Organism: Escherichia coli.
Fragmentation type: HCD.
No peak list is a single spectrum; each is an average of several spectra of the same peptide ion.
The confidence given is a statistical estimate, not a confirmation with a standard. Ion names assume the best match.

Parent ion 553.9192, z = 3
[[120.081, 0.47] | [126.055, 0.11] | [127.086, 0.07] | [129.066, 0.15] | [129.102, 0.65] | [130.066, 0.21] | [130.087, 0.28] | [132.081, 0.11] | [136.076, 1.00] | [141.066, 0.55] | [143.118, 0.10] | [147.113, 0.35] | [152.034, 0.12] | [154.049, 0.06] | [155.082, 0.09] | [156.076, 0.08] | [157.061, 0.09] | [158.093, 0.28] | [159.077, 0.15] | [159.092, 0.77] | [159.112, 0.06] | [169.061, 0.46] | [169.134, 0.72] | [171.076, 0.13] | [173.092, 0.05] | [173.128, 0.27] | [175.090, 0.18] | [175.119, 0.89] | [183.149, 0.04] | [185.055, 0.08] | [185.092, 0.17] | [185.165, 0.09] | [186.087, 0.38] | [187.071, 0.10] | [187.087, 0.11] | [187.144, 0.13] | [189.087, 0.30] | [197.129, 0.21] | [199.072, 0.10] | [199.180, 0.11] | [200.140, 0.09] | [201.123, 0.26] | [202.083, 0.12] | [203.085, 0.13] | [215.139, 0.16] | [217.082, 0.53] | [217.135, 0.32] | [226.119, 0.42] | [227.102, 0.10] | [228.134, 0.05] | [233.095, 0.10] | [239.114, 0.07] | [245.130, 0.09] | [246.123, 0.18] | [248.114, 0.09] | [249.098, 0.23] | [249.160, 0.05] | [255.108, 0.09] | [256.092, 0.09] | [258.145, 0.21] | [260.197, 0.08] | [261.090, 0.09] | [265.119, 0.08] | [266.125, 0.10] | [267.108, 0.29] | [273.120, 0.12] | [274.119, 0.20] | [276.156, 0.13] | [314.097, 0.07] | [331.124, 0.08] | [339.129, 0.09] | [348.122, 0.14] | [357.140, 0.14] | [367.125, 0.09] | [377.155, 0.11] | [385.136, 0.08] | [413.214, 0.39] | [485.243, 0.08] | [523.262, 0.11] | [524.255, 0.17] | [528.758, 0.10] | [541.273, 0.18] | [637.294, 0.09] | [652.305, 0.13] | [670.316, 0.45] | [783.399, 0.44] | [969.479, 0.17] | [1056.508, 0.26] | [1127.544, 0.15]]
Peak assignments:
- y1 +K, 147.113
- y2 +E, 276.156
- y3 +H, 413.214
- y4 +Q, 541.273
- y5 +E, 670.316
- y6 +L, 783.399
- y7 +W, 969.479
- y7(2+), 485.243
- y8 +S, 1056.508
- y8(2+), 528.758
- y9 +A, 1127.544
- b2 +AN, 186.087
- b3 +S, 273.120
- y1-18, 129.102
- y1-17, 130.087
- y2-18, 258.145
- y4-18, 523.262
- y5-18, 652.305
- b2-17, 169.061
- b3-18, 255.108
- b3-17, 256.092
- b4-17, 385.136
- a2, 158.093
- internal-NSE, 331.124
- internal-SEM, 348.122
- W immonium, 159.092
- b2 13C, 187.087
Potential peptides: {"ANSEMASWLEQHEK": "very high, 99%"}
Mods: none; Molecular formula: C70H106N20O25S; Calculated mass: 1658.7359 Da; Protein match: N-acetylmuramoyl-L-alanine amidase AmiB (amiB, P26365); Taxon: Escherichia coli; Order not fixed by the main ion series: A1-N2, E4-M5